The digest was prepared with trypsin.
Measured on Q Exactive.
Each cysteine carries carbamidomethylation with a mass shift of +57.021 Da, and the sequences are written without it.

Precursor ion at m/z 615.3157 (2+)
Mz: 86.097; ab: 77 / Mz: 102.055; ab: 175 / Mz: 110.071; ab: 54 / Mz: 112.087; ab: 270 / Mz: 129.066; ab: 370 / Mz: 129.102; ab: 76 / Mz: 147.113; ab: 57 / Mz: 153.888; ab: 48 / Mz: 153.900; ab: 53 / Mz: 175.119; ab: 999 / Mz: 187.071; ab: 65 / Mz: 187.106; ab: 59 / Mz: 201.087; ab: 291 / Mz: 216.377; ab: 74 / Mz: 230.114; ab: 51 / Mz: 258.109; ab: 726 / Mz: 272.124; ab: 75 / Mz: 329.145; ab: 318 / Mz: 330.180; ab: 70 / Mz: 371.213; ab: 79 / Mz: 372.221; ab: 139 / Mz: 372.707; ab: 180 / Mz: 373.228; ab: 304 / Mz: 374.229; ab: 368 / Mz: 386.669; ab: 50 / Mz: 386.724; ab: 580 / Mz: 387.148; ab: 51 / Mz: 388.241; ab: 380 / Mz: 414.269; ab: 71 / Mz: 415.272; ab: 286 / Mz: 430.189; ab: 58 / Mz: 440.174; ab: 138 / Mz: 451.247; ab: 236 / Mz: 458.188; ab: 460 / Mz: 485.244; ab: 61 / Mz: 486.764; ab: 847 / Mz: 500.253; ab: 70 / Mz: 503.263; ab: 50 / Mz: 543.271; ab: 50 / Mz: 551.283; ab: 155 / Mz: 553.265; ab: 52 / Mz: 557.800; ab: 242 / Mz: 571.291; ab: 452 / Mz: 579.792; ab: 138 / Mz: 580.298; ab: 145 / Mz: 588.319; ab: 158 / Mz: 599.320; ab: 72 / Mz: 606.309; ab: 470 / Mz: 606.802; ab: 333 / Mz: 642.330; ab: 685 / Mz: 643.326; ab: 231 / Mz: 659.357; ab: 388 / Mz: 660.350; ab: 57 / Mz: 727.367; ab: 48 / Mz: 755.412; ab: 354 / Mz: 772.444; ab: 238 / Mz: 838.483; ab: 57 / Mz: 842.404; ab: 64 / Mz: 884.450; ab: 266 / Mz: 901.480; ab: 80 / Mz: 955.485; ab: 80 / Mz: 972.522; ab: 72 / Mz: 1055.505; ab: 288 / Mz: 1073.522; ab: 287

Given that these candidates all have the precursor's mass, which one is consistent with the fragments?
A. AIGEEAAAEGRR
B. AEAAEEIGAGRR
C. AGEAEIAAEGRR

C fits best. Count of matched b and y ions: 8 for A, 7 for B and 18 for C.

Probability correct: 99%
Peak assignments:
* 86.097 = imm(L/I)
* 102.055 = imm(E)
* 112.087 = imm(R-17)
* 129.066 = b2
* 175.119 = y1
* 187.071 = GE internal
* 201.087 = EA internal
* 230.114 = a3
* 258.109 = b3
* 272.124 = AAE internal
* 329.145 = b4
* 330.180 = y6^2
* 371.213 = y3-17
* 386.724 = y7^2
* 387.148 = GEAE internal
* 388.241 = y3
* 440.174 = b5-18
* 451.247 = y8^2
* 458.188 = b5
* 486.764 = y9^2
* 500.253 = y4-17
* 551.283 = y10^2
* 553.265 = b6-18
* 571.291 = y5-17
* 579.792 = y11^2
* 580.298 = y11^2+i
* 588.319 = y5
* 606.309 = prec-18^2
* 606.802 = prec-17^2
* 642.330 = y6-17
* 659.357 = y6
* 755.412 = y7-17
* 772.444 = y7
* 884.450 = y8-17
* 901.480 = y8
* 955.485 = y9-17
* 972.522 = y9
* 1055.505 = b11